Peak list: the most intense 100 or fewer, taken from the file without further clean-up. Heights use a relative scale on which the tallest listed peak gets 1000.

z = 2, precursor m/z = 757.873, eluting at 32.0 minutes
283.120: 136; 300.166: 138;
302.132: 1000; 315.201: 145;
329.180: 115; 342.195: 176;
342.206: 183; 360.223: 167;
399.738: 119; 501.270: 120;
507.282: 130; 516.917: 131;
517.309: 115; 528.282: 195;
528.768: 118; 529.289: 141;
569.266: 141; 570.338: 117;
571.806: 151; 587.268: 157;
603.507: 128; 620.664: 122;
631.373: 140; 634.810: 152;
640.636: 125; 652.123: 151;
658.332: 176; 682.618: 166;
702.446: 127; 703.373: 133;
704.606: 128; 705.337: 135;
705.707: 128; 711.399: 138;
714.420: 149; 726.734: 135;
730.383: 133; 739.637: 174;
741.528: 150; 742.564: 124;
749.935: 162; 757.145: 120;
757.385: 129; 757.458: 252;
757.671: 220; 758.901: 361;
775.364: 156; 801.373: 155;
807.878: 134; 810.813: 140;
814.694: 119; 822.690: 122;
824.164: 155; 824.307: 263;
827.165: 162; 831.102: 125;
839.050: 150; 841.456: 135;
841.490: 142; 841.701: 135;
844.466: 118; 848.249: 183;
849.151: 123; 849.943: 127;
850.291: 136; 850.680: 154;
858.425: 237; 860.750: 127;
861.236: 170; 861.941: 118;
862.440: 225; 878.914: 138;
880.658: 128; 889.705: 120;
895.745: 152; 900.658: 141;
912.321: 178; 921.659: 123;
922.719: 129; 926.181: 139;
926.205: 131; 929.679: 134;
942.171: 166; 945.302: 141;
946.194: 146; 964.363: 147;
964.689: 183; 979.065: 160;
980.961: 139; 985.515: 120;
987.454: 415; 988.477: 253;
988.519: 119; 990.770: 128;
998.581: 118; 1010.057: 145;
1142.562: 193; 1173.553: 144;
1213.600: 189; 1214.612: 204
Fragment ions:
* 302.132 = y_3+ +PAD
* 858.425 = y_8+
* 987.454 = y_9+ +E
* 1173.553 = y_10+ +W
* 587.268 = y_10++
* 342.206 = b_3+ +DIL
* 528.282 = b_4+ +W
* 1142.562 = b_9+
* 1213.600 = b_10+ +A
* 634.810 = y_11-H2O++
* 529.289 = b_4+ iso1
* 1214.612 = b_10+ iso1
Shortlist:
  DILWEEVKEAPAD (prob. 90%)
Modified residues: none
Molecular formula: C68H103N15O24
Calculated mass: 1513.7300 Da
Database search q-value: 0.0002
Organism: Mus musculus
Measured neutral mass: 1513.731 Da

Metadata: Sample source (organism): Mus musculus. Sample conditions: material: kidney; extract: endogenous peptide extract. Protease treatment was omitted before the peptides were measured. The mass spectrometer was timsTOF HT.